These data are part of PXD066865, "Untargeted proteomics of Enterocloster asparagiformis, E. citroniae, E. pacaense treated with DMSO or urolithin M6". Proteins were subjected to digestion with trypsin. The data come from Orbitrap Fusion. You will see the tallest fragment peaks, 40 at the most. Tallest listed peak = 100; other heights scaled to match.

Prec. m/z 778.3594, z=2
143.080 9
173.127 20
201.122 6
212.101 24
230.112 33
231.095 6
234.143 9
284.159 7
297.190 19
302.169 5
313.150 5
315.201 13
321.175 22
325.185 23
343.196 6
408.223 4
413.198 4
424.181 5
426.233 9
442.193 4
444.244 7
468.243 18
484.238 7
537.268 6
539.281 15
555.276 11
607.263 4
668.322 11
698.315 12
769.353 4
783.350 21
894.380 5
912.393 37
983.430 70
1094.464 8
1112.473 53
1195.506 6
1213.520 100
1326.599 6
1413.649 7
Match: AASITEAEDEAFSSK (prob. 99%)
Chemical formula: C65H102N16O28 | Calculated monoisotopic mass: 1554.7049 Da | Mass error: -0.4 ppm | Explained intensity: 90% | Source protein: Glucose PTS transporter subunit IIA (WMQ36_09650, A0ABV1D808) | Residues: 614-628 | Organism: Enterocloster hominis
Peak identities: y2 234.143; y3 321.175; y4 468.243; y5 539.281; y6 668.322; y7 783.350; y8 912.393; y9 983.430; y10 1112.473; y11 1213.520; y11 2+ 607.263; y12 1326.599; b2 143.080; b3 230.112; b4 343.196; b5 444.244; y8-H2O 894.380; y10-H2O 1094.464; y11-H2O 1195.506; y13-H2O 2+ 698.315; b3-H2O 212.101; b4-H2O 325.185; b5-H2O 426.233; b6-H2O 555.276; a4 315.201; parent-H2O 2+ 769.353; internal SI-CO 173.127; internal SI 201.122; internal TE 231.095; internal SIT-H2O 284.159; internal SIT 302.169